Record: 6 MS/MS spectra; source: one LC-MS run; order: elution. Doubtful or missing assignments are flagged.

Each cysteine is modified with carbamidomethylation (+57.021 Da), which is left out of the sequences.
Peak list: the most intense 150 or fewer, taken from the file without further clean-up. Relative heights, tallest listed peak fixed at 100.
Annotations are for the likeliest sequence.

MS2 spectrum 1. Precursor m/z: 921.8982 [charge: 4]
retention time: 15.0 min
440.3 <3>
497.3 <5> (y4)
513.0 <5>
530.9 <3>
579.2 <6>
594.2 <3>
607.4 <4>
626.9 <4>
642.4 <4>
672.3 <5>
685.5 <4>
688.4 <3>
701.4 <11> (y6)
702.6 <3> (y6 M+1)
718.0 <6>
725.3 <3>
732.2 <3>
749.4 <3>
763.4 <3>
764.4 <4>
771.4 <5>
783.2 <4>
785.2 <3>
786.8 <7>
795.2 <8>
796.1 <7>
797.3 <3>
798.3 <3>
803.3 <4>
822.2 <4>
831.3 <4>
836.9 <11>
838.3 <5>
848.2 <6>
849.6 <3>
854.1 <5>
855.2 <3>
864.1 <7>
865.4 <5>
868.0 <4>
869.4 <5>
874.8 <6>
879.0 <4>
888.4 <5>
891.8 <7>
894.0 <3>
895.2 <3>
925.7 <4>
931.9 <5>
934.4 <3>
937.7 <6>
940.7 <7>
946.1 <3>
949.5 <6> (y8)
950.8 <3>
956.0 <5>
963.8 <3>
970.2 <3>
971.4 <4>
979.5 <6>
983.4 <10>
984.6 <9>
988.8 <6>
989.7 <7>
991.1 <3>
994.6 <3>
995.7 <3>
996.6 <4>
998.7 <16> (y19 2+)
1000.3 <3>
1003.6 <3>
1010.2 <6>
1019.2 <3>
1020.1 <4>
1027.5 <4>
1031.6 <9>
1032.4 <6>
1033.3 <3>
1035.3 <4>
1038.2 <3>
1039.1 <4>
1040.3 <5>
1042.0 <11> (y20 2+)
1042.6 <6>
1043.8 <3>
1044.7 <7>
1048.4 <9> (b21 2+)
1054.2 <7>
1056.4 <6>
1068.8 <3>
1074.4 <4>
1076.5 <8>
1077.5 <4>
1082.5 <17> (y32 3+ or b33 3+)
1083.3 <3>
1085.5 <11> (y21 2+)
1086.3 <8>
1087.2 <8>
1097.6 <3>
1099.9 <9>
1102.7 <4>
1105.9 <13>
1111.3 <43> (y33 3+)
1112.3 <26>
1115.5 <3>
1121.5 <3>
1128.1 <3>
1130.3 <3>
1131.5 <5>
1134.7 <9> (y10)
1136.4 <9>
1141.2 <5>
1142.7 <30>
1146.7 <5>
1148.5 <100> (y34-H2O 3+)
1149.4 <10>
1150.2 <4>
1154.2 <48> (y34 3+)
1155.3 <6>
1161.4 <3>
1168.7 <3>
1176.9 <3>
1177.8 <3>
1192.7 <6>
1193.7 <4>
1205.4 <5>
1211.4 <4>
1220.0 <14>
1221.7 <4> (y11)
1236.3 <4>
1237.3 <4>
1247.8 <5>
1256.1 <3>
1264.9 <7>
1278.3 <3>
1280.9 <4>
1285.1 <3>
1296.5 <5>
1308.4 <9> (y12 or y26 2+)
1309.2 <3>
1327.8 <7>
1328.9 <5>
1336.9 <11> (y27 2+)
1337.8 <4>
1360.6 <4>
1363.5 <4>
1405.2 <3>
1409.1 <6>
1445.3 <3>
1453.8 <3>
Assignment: SHQSSYGQHGSGSSQSSGYGQ[+0.9840]HGSSSGQTFGFGQHR, 40%; or SHQSSYGQHGSGSSQSSGYGQHGSSSGQTFGFGQHR via the M+1 peak, 40%
Either deamidation, or the instrument picked a heavier isotope.
Measured neutral mass: 3683.564 Da

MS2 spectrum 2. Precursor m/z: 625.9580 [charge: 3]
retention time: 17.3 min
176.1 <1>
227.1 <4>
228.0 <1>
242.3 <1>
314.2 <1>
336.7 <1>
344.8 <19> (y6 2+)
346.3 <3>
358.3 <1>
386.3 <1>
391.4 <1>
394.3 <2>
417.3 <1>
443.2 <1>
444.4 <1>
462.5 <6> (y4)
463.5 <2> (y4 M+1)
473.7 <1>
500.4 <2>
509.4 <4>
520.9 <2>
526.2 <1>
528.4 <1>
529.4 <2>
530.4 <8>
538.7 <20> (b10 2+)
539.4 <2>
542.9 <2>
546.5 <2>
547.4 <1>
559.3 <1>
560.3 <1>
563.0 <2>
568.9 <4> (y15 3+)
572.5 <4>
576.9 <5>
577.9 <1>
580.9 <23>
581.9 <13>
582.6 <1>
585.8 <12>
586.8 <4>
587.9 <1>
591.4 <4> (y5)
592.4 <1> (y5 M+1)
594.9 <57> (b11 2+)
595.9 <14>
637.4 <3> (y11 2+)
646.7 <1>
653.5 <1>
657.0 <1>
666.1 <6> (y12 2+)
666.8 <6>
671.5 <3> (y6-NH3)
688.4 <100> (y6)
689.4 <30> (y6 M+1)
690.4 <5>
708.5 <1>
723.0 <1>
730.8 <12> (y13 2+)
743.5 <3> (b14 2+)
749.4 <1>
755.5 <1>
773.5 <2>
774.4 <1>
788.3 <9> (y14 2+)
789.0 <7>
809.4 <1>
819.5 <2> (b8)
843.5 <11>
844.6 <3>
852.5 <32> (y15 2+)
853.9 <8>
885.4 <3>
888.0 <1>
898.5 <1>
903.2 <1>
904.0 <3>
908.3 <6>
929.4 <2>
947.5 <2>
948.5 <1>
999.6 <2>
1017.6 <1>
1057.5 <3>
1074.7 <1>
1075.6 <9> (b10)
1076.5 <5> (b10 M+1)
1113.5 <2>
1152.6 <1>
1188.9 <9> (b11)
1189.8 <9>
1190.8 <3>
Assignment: ATEDEGSEQKIPEATN[+0.9840]R, 90%
Modifications: deamidation on N16
Intensity explained: 61%
Taxon: Homo sapiens
Measured neutral mass: 1874.852 Da
Order not shown by the fragments: A1-T2, S7-E8, Q9-K10, T15-R17

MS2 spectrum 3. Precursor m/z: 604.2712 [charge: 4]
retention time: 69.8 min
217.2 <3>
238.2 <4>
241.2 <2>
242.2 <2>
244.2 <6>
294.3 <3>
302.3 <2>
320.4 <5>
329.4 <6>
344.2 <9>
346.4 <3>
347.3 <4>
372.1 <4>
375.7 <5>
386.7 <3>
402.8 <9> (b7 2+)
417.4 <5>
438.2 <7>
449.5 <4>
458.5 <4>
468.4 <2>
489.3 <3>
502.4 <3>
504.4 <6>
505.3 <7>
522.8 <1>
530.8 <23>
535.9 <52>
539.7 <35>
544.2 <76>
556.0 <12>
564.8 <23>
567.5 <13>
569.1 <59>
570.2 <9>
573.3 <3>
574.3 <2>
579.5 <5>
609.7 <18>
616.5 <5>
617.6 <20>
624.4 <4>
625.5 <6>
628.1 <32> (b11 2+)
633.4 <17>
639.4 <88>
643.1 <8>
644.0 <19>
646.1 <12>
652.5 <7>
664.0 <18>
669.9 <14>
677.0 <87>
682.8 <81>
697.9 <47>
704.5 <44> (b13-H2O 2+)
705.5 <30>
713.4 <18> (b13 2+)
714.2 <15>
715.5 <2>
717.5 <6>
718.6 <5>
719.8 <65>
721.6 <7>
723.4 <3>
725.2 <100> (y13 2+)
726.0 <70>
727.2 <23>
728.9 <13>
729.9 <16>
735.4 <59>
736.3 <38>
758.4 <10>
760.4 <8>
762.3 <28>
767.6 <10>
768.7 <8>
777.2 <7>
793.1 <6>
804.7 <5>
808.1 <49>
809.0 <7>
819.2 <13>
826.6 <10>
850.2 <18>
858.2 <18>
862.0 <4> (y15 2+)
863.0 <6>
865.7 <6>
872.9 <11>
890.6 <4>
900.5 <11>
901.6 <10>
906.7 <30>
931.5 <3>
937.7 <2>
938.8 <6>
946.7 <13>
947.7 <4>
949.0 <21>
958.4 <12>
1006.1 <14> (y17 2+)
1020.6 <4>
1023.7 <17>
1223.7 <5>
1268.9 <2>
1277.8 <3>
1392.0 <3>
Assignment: DSSLCKLCM[+15.9949]GSGLNLCEPNNK via the M+1 peak, 45%; or DSSLCKLCMGSGLNLCEP[+15.9949]NNK via the M+1 peak, 35%; or DSSLCKLCM[+15.9949]GSGLNLCEPNN[+0.9840]K, 5%; or DSSLCKLCM[+15.9949]GSGLNLCEPN[+0.9840]NK, 5%
Taxon: Homo sapiens
Measured neutral mass: 2413.056 Da (M+1 peak)

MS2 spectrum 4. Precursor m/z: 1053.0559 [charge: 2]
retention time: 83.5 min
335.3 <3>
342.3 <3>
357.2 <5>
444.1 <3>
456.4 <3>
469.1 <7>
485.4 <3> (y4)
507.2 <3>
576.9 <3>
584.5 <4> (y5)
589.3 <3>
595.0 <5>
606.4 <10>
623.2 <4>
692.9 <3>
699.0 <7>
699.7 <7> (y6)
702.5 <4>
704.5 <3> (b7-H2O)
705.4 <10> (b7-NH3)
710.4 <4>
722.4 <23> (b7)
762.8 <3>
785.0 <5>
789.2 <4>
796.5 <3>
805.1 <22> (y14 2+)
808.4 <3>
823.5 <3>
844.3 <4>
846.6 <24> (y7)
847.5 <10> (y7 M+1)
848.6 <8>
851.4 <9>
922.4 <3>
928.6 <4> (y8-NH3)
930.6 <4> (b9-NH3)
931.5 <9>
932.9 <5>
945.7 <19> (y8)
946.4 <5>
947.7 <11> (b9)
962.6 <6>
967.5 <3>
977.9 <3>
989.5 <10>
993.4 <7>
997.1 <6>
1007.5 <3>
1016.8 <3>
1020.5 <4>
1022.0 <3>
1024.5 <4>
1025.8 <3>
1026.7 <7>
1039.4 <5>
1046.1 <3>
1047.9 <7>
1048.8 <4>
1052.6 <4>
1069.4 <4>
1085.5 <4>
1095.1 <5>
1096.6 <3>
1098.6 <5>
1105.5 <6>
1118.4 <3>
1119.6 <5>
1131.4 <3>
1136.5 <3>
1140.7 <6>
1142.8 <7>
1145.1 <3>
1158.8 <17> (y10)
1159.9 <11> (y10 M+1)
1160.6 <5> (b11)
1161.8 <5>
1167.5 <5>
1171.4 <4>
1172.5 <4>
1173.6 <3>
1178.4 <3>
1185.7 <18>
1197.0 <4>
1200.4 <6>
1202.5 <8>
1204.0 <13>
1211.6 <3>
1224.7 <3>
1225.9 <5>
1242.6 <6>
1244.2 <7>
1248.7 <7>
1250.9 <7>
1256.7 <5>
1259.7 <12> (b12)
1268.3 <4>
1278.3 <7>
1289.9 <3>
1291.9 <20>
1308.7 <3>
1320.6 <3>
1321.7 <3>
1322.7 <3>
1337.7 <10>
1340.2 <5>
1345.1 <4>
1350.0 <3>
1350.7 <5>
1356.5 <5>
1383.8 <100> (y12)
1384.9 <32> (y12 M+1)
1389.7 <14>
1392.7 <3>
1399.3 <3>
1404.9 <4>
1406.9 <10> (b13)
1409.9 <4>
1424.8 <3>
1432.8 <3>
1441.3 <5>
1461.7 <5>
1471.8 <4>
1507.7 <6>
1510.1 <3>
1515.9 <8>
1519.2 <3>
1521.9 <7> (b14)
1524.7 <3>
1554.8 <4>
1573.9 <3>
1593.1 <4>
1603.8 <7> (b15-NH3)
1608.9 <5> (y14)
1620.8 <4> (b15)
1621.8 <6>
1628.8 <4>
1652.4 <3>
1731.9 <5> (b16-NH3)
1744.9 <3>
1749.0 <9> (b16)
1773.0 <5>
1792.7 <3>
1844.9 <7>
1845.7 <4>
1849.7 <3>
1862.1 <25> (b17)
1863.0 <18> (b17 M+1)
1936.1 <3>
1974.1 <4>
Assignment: VVNN[-17.0265]SPQPQNVVFDVQIPK, 35%; or VVN[-17.0265]NSPQPQNVVFDVQIPK, 35%
Positional isomers that this scan does not fully resolve.
Measured neutral mass: 2104.097 Da

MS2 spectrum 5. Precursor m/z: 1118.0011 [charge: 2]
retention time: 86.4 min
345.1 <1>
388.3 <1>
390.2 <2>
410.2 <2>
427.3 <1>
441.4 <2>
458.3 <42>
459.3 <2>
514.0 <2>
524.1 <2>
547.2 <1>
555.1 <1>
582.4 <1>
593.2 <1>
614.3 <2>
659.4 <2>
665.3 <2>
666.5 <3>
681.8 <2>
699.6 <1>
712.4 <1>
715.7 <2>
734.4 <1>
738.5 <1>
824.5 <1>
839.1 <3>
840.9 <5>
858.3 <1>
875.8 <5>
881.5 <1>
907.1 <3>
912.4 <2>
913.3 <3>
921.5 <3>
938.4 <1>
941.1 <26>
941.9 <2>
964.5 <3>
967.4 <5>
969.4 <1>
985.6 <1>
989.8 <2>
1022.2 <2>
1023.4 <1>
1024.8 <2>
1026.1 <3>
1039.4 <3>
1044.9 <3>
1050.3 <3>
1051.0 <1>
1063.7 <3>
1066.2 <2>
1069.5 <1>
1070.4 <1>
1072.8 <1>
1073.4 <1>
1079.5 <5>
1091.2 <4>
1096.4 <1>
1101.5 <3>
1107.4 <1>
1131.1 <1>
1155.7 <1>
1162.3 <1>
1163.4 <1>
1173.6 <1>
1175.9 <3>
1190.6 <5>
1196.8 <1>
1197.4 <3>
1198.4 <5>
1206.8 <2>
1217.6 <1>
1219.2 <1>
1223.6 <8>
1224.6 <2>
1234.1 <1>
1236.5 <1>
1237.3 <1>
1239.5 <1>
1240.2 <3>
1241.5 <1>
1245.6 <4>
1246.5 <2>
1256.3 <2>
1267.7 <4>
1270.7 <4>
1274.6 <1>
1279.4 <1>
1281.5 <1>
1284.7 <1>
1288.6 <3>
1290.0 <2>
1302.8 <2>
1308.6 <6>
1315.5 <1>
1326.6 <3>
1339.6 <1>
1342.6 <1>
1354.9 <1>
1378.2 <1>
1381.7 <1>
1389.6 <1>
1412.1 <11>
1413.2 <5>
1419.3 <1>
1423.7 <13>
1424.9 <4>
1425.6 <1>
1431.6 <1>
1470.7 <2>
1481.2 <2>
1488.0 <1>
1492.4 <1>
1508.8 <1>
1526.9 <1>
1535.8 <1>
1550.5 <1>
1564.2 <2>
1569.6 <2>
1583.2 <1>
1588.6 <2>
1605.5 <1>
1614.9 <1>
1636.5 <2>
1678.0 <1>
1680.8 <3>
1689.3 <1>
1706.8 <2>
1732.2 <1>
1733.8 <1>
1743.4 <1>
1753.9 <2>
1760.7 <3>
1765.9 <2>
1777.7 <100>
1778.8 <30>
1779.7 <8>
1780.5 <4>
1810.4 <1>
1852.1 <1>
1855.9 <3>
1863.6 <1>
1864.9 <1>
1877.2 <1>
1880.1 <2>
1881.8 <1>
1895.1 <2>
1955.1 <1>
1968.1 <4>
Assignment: no confident match
Measured neutral mass: 2233.988 Da

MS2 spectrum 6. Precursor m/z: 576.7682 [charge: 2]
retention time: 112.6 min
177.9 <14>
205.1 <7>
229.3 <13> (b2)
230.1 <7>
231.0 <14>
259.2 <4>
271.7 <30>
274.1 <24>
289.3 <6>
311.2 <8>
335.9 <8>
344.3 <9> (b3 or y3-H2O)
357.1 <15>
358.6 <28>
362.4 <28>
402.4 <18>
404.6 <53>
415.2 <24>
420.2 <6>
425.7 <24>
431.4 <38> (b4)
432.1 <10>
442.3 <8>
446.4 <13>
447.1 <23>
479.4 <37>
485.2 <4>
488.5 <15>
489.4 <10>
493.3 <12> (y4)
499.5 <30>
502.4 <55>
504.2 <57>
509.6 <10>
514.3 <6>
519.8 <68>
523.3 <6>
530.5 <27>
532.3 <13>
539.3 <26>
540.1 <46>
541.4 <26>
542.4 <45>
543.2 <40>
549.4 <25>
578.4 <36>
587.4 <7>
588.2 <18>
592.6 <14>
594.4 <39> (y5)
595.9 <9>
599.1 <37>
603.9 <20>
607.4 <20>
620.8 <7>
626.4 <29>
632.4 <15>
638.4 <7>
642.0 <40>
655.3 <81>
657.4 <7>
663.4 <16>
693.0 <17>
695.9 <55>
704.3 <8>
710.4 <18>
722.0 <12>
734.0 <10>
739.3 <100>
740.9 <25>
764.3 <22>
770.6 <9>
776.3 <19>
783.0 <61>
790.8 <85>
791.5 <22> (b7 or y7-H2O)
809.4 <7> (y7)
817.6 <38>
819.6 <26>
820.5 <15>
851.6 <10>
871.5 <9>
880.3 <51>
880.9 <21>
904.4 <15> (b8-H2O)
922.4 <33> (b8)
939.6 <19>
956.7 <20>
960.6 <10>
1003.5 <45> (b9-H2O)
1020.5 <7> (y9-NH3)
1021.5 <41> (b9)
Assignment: DLDSQTMMVL, 99%
Modifications: none
Intensity explained: 13%
Taxon: Homo sapiens
Measured neutral mass: 1151.522 Da
Specificity: one end was not made by the enzyme
Order not shown by the fragments: D1-L2

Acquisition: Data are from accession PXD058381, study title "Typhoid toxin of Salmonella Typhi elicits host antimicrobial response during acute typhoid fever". This sample is of Homo sapiens origin. Digestion enzyme: trypsin. For these measurements the instrument was LTQ Orbitrap Elite and fragmentation was done by CID. MS2 resolution: low (0.5 m/z tolerance).